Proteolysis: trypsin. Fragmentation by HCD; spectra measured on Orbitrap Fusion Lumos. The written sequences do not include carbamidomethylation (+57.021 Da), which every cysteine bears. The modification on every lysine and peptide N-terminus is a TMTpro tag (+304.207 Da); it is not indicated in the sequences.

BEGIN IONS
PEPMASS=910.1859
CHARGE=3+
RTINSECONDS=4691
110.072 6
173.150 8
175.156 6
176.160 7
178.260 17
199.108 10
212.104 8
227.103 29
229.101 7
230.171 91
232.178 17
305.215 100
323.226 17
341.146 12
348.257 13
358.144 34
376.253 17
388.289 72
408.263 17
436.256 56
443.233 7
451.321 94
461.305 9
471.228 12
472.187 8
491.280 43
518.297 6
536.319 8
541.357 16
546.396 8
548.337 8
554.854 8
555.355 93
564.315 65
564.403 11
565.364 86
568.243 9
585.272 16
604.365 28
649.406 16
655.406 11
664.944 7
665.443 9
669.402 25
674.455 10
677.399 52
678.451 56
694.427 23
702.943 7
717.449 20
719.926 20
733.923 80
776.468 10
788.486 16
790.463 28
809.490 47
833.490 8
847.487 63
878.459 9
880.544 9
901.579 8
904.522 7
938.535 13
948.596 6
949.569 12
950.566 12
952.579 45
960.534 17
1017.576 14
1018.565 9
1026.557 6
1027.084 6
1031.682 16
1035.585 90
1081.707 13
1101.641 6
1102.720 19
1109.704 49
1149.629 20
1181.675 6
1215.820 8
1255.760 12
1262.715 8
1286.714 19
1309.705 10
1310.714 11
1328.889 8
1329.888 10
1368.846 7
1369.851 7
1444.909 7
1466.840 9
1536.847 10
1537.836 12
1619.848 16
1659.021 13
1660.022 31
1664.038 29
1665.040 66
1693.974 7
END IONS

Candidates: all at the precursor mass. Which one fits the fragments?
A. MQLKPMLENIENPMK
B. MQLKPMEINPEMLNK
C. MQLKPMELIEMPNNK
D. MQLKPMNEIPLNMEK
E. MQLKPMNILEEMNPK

The answer is B. For the b and y ions, the match counts are 14 for A, 22 for B, 15 for C, 13 for D and 8 for E.

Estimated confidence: 0.99
Annotation: 199.108: int(PE-CO); 212.104: int(NP); 227.103: int(PE); 229.101: int(PM); 305.215: whole tag; 341.146: int(NPE); 358.144: int(PME); 408.263: a1; 436.256: b1; 451.321: y1; 471.228: int(PMEI); 472.187: int(NPEM); 518.297: y6++; 536.319: a2; 546.396: int(LK); 548.337: y2-NH3; 555.355: b4++; 564.315: b2; 565.364: y2; 585.272: int(PMEIN); 649.406: a3; 669.402: b6++; 674.455: int(QLK); 677.399: b3; 678.451: y3; 733.923: b7++; 790.463: b8++; 809.490: y4; 847.487: b9++; 938.535: y5; 960.534: b11++; 1017.576: y6-H2O; 1018.565: y6-NH3; 1035.585: y6; 1081.707: a4; 1109.704: b4; 1149.629: y7; 1262.715: y8; 1466.840: b7; 1619.848: y11; 1693.974: b9